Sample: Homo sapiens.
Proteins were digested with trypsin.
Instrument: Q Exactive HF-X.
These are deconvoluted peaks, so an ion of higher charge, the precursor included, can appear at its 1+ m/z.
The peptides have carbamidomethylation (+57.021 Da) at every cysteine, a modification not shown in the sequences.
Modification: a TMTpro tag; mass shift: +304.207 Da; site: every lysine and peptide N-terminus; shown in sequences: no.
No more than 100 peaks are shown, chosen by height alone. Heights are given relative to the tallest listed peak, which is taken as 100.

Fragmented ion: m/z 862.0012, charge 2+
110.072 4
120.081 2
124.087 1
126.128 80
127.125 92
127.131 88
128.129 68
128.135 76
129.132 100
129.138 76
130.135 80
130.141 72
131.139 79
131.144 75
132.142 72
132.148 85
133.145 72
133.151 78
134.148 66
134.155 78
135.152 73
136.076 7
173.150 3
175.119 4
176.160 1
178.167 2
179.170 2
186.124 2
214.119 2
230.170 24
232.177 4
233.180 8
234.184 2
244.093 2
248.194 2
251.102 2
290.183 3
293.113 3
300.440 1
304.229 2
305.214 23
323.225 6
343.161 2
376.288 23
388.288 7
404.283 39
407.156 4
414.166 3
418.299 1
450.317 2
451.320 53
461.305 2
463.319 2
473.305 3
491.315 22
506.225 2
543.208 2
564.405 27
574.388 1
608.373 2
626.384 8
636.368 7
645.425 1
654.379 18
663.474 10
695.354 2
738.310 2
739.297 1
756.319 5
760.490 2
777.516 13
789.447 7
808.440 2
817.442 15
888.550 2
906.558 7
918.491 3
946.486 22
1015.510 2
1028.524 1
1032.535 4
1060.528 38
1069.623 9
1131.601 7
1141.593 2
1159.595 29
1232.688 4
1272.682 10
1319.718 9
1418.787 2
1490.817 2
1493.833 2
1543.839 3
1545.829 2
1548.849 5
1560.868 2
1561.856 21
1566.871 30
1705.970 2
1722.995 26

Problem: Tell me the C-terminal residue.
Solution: Lysine, K.

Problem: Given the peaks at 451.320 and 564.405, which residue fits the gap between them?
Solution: A gap of 113.085 fits leucine or isoleucine (L/I), residue mass 113.084.

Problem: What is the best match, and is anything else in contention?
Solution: VSYYENVIK
Conf.: near certain, 99%

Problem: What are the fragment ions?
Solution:
reporter 126.128
reporter 127.125
reporter 127.131
reporter 128.129
reporter 128.135
reporter 129.132
reporter 129.138
reporter 130.135
reporter 130.141
reporter 131.139
reporter 131.144
reporter 132.142
reporter 132.148
reporter 133.145
reporter 133.151
reporter 134.148
reporter 134.155
reporter 135.152
immonium Y 136.076
int NV-CO 186.124
int NV 214.119
int EN 244.093
int SY 251.102
int YE 293.113
cleaved tag 305.214
int ENV 343.161
a1+ 376.288
b1+ 404.283
int YEN 407.156
int SYY 414.166
y1+ 451.320
a2+ 463.319
b2-H2O+ 473.305
b2+ 491.315
int YENV 506.225
int SYYE 543.208
y2+ 564.405
a3+ 626.384
b3-H2O+ 636.368
b3+ 654.379
y3+ 663.474
y4-NH3+ 760.490
y4+ 777.516
a4+ 789.447
b4+ 817.442
y5-H2O+ 888.550
y5+ 906.558
a5+ 918.491
b5+ 946.486
a6+ 1032.535
b6+ 1060.528
y6+ 1069.623
a7+ 1131.601
b7-H2O+ 1141.593
b7+ 1159.595
y7+ 1232.688
b8+ 1272.682
y8+ 1319.718
precursor+ 1722.995